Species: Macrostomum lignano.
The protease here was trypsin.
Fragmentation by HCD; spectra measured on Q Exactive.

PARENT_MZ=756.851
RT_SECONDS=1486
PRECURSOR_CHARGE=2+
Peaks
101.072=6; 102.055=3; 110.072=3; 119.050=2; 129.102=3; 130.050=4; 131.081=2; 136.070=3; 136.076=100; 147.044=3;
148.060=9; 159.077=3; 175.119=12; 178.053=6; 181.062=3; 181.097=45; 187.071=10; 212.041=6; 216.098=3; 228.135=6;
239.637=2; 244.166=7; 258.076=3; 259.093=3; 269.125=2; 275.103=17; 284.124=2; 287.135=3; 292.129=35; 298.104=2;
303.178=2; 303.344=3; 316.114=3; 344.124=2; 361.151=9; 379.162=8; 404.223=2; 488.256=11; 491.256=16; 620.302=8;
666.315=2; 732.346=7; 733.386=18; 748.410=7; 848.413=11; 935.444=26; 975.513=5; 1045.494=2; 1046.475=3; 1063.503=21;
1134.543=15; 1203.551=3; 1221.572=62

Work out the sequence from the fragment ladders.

Precursor neutral mass is 1511.687 Da (m/z 756.851, charge state 2+).

We read the y series from the C-terminus, starting from water plus a proton (19.018):
y1 175.119: +156.101 = R
y2 303.178: +128.059 = Q
y3 404.223: +101.045 = T
y4 491.256: +87.033 = S
y5 620.302: +129.046 = E
y6 733.386: +113.084 = L/I
y7 848.413: +115.027 = D
y8 935.444: +87.031 = S
y9 1063.503: +128.059 = Q
y10 1134.543: +71.040 = A
y11 1221.572: +87.029 = S
Remainder from the last y ion to MH+: 291.12 = a gap that fits Q + Y (order open)

b series, read from the N-terminus, starting from a proton (1.007):
b2 292.129: +291.122 = a gap that fits Q + Y (order open)
b3 379.162: +87.033 = S

Putting the steps together: <gap 291.122>SAQSDLESTQR. This is not a full sequence. Read L as L or I.

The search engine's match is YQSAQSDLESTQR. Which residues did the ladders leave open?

291.122 = YQ (calculated 291.122)
Total: 1511.685 Da calculated, 1511.687 Da from the precursor.

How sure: near certain, 99%
Peak annotations: 175.119 is y1, 303.178 is y2, 404.223 is y3, 491.256 is y4, 620.302 is y5, 733.386 is y6, 848.413 is y7, 935.444 is y8, 1063.503 is y9, 1134.543 is y10, 1221.572 is y11, 292.129 is b2, 379.162 is b3, 1045.494 is y9-H2O, 1046.475 is y9-NH3, 1203.551 is y11-H2O, 666.315 is y12-H2O²⁺, 275.103 is b2-NH3, 361.151 is b3-H2O, 131.081 is internal-SA-CO, 159.077 is internal-SA, 216.098 is internal-QS, 269.125 is internal-QSA-H2O, 287.135 is internal-QSA, 101.072 is immonium Q, 102.055 is immonium E, 136.076 is immonium Y